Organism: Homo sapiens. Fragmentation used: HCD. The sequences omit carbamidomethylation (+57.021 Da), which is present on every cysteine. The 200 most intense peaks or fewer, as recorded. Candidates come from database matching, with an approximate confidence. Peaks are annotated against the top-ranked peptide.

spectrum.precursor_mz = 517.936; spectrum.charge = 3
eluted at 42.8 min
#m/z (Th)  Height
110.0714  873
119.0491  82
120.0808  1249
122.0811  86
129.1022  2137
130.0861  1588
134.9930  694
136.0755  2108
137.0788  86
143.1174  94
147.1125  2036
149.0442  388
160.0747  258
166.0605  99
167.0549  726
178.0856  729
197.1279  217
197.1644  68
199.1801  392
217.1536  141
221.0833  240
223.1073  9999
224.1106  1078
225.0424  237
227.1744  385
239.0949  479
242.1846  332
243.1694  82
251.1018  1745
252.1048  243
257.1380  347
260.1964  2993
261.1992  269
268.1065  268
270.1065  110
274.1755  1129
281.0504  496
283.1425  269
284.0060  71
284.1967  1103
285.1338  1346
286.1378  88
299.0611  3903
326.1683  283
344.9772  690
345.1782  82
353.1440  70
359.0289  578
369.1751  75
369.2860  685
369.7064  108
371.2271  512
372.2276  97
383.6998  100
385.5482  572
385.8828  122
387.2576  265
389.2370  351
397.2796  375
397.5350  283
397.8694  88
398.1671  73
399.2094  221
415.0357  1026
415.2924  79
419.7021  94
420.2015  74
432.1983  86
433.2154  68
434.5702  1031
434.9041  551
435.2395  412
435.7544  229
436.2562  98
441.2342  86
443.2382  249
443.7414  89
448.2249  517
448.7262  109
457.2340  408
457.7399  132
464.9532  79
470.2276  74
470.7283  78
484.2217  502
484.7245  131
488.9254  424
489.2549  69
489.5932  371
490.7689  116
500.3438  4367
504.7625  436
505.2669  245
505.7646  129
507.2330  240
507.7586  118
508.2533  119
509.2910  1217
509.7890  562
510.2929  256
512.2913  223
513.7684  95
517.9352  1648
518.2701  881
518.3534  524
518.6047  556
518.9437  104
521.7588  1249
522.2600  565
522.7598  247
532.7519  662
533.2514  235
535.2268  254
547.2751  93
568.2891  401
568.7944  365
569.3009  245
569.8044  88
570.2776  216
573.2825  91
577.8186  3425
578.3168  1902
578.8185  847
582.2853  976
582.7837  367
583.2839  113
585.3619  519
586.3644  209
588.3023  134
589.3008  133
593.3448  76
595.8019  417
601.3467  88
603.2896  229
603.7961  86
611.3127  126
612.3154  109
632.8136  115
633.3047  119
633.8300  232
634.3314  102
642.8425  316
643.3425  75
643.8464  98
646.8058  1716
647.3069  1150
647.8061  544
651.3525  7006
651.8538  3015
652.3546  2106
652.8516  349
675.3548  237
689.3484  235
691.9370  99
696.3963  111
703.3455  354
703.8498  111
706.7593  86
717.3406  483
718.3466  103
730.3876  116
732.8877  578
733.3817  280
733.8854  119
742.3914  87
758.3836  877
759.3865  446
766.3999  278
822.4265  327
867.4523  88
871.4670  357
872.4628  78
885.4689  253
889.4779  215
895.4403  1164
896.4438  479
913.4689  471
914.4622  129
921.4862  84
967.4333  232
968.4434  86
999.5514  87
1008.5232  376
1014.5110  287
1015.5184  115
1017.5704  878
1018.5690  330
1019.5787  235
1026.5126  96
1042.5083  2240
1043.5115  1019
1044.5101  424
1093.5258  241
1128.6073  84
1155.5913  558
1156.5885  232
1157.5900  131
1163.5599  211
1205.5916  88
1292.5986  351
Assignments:
- 147.1125: y1 +K
- 260.1964: y2 +L
- 389.2370: y3 +E
- 585.3619: y5 +PV
- 435.7544: y7 2+ +RE
- 1017.5704: y8 +F
- 509.2910: y8 2+
- 577.8186: y9 2+ +H
- 385.5482: y9 3+
- 651.3525: y10 2+ +F
- 434.5702: y10 3+
- 732.8877: y11 2+ +Y
- 488.9254: y11 3+
- 251.1018: b2 +SY
- 398.1671: b3 +F
- 535.2268: b4 +H
- 419.7021: b6 2+ +FR
- 967.4333: b7 +E
- 484.2217: b7 2+
- 532.7519: b8 2+ +P
- 1163.5599: b9 +V
- 582.2853: b9 2+
- 1292.5986: b10 +E
- 646.8058: b10 2+
- 703.3455: b11 2+ +L
- 129.1022: y1-H2O
- 130.0861: y1-NH3
- 242.1846: y2-H2O
- 243.1694: y2-NH3
- 371.2271: y3-H2O
- 696.3963: y6-H2O
- 999.5514: y8-H2O
- 642.8425: y10-NH3 2+
- 573.2825: b9-H2O 2+
- 223.1073: a2
- 507.2330: a4
- 517.9352: p 3+
- 197.1279: PV internal
- 257.1380: FH-CO internal
- 285.1338: FH internal
- 326.1683: EPV internal
- 433.2154: FRE internal
- 441.2342: HFR internal
- 570.2776: HFRE internal
- 588.3023: FHFR internal
- 110.0714: imm. H
- 120.0808: imm. F
- 136.0755: imm. Y
- 137.0788: imm. Y M+1
- 224.1106: a2 M+1
- 252.1048: b2 M+1
- 261.1992: y2 M+1
- 286.1378: FH internal M+1
- 372.2276: y3-H2O M+1
- 385.8828: y9 3+ M+1
- 420.2015: b6 2+ M+1
- 434.9041: y10 3+ M+1
- 435.2395: y10 3+ M+2
- 436.2562: y7 2+ M+1
- 484.7245: b7 2+ M+1
- 509.7890: y8 2+ M+1
- 510.2929: y8 2+ M+2
- 518.2701: p 3+ M+1
- 518.6047: p 3+ M+2
- 518.9437: p 3+ M+3
- 533.2514: b8 2+ M+1
- 578.3168: y9 2+ M+1
- 578.8185: y9 2+ M+2
- 582.7837: b9 2+ M+1
- 583.2839: b9 2+ M+2
- 586.3644: y5 M+1
- 643.3425: y10-NH3 2+ M+1
- 643.8464: y10-NH3 2+ M+2
- 647.3069: b10 2+ M+1
- 647.8061: b10 2+ M+2
- 651.8538: y10 2+ M+1
- 652.3546: y10 2+ M+2
- 652.8516: y10 2+ M+3
- 703.8498: b11 2+ M+1
- 968.4434: b7 M+1
- 1018.5690: y8 M+1
- 1019.5787: y8 M+2
Sequence: SYFHFREPVELK (99%)
Mods: none; Share of listed intensity explained: 61%; Bonds covered: 11 of 11; From protein: Radial spoke head protein 9 homolog (RSPH9, Q9H1X1); Protein positions: 186-197; Measured neutral mass: 1550.786 Da; Order not fixed by the main ion series: none